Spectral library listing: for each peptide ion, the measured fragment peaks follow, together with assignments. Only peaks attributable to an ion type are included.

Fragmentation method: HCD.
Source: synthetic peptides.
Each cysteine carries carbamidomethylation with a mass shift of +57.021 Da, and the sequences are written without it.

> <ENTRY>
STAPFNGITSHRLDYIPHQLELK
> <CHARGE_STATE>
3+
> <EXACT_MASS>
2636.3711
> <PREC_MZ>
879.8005
idx, m/z (Th), Abundance, label
1, 171.076, 6.9, b2-H2O+
2, 189.087, 6.3, b2+
3, 242.113, 12.2, b3-H2O+
4, 260.197, 6.2, y2+
5, 749.374, 4.3, b14++
6, 793.425, 100.0, y20+++
7, 817.106, 26.3, y21+++
8, 864.497, 14.7, y7+
9, 873.806, 20.9, precursor-H2O+++
10, 874.978, 3.8, y14++
11, 887.452, 6.0, b16++
12, 925.500, 12.5, y15++
13, 1010.551, 13.3, y17++
14, 1067.569, 8.9, y18++
15, 1068.529, 5.2, b19++
16, 1141.108, 5.0, y19++
17, 1181.136, 21.5, y20-NH3++
18, 1189.631, 41.7, y20++
19, 1225.158, 4.7, y21++
Posterior probability: 99%